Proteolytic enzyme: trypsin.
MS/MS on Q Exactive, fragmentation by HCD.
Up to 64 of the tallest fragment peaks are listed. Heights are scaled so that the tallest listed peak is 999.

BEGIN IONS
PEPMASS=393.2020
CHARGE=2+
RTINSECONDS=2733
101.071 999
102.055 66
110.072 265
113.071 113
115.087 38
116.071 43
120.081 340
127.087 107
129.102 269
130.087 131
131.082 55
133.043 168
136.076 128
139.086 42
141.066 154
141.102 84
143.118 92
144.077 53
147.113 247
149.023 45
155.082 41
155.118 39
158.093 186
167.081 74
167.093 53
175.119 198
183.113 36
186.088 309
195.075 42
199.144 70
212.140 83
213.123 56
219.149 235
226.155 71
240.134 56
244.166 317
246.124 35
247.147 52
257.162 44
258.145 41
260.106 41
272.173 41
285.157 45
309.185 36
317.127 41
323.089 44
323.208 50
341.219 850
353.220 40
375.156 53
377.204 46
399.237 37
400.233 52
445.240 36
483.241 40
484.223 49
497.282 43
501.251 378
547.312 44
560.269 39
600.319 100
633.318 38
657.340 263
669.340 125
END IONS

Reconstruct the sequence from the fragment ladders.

With m/z 393.2020 and charge 2+, the precursor has a neutral mass of 784.389 Da.

Starting from water plus a proton (19.018), the y series reads from the C-terminus:
y1 147.113: +128.095 = K
y2 244.166: +97.053 = P
y3 341.219: +97.053 = P
y4 501.251: +160.032 = C(+57.02)
y5 600.319: +99.068 = V
y6 657.340: +57.021 = G
The gap from the last y ion to the whole peptide (MH+) is 128.06, which corresponds to A with the terminal +57.02

b ladder, starting at 1.007 for a proton, read from the N-terminus:
b2 186.088: +185.081 = a gap consistent with A + N, or G + Q
b3 285.157: +99.069 = V

The matched peptide is (+57.02)-AGVC(+57.02)PPK, calculated mass 784.390 Da.

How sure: 0.85
Fragment annotation:
a1: 101.071
y3: 341.219
y4: 501.251
y2: 244.166
b2: 186.088
y1-H2O: 129.102
y6: 657.340
y1: 147.113
a2: 158.093
imm C(cam): 133.043
y1-NH3: 130.087
y5: 600.319
y2-H2O: 226.155
y3-H2O: 323.208
y4-NH3: 484.223
b3: 285.157
a3: 257.162
int GVC(+57.02): 317.127
int VC(+57.02): 260.106
y4-H2O: 483.241